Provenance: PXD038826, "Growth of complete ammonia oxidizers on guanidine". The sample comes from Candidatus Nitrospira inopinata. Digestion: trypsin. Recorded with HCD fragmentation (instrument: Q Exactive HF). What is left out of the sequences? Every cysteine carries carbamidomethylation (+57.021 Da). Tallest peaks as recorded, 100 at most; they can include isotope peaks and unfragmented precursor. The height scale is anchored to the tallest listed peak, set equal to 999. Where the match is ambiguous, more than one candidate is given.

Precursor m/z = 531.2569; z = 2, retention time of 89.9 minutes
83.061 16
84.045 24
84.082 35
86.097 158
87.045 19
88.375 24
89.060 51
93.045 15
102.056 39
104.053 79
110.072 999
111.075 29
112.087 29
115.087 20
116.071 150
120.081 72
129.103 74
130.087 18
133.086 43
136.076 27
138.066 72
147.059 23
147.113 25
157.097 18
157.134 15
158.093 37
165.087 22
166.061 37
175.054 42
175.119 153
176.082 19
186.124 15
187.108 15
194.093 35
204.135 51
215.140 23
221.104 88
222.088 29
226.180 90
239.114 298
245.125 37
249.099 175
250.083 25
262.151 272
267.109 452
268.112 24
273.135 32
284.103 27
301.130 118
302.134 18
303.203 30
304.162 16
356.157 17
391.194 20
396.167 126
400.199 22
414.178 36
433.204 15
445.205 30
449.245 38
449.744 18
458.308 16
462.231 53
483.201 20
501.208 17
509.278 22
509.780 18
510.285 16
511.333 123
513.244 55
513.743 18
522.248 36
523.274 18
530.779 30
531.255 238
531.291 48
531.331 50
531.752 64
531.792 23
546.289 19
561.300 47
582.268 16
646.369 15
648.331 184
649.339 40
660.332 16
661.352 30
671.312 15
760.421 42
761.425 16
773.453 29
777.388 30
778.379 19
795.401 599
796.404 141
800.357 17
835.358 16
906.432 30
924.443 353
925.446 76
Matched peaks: 84.045 = Imm-E-18, 102.056 = Imm-E, 110.072 = Imm-H, 111.075 = Imm-H+i, 112.087 = Imm-R-17, 120.081 = Imm-F, 158.093 = y1-17, 175.119 = y1, 187.108 = int(SV), 239.114 = a2, 245.125 = y2-17, 249.099 = b2-18, 262.151 = y2, 267.109 = b2, 268.112 = b2+i, 391.194 = y3, 396.167 = b3-18, 414.178 = b3, 445.205 = y4-17, 462.231 = y4, 483.201 = b4-18, 501.208 = b4, 522.248 = p-18^2, 531.255 = p^2, 531.752 = p^2+i, 561.300 = y5, 582.268 = b5-18, 648.331 = y6, 649.339 = y6+i, 671.312 = b6, 777.388 = y7-18, 778.379 = y7-17, 795.401 = y7, 796.404 = y7+i, 800.357 = b7, 906.432 = y8-18, 924.443 = y8, 925.446 = y8+i
Candidate: HEFSVAESR
Confidence: near certain
PTMs: none | Formula: C45H68N14O16 | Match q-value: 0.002 | Source protein: Hydroxylamine dehydrogenase (hao, A0A0S4KTM8) | Protein positions: 269-277 | Precursor neutral mass: 1060.499 Da